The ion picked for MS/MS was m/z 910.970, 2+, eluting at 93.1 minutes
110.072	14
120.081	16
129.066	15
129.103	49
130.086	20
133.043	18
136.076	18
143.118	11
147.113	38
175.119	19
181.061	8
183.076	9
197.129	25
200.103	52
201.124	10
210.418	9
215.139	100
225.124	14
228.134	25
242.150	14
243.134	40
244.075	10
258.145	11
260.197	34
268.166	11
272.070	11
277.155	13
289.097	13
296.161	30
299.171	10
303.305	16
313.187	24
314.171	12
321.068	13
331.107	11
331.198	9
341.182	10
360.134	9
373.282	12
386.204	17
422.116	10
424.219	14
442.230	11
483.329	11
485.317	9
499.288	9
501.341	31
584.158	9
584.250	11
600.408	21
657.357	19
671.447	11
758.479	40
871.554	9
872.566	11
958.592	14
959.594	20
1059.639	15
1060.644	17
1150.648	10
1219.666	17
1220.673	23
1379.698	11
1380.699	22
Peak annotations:
147.113: y1
260.197: y2
373.282: y3
501.341: y4
600.408: y5
671.447: y6
758.479: y7
871.554: y8
958.592: y9
1059.639: y10
1219.666: y11
1379.698: y12
243.134: b2
314.171: b3
442.230: b4
129.103: y1-H2O
130.086: y1-NH3
483.329: y4-H2O
225.124: b2-H2O
296.161: b3-H2O
424.219: b4-H2O
584.250: b5-H2O
215.139: a2
200.103: AQ internal
201.124: SL internal
228.134: VQ internal
242.150: QI internal
258.145: SAV internal
289.097: QC[+57.0215] internal
299.171: AVQ internal
313.187: IAQ internal
321.068: C[+57.0215]C[+57.0215] internal
360.134: AQC[+57.0215] internal
386.204: SAVQ internal
422.116: C[+57.0215]C[+57.0215]T internal
133.043: imm C(cam)
1060.644: y10 isotope
1220.673: y11 isotope
Top hit: EIAQC[+57.0215]C[+57.0215]TSLSAVQIIK
How sure: very strong
Elemental formula: C76H133N21O26S2 | Theoretical neutral mass: 1819.9172 Da | Matched intensity: 71% | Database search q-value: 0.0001 | Source protein: Unconventional myosin-Va (Myo5c, E9Q1F5) | Protein positions: 1653-1668 | Order not shown by the fragments: E1-I2

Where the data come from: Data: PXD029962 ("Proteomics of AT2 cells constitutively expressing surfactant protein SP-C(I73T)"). Organism(s): Mus musculus. Sample conditions: strain: C57BL/6J; material: isolated lung alveolar type 2 cells; genotype: Sftpc I73T knock-in (I73T/CreERT). Enzyme used for proteolysis: trypsin. Instrument used: Q Exactive HF. Fragmentation used: HCD.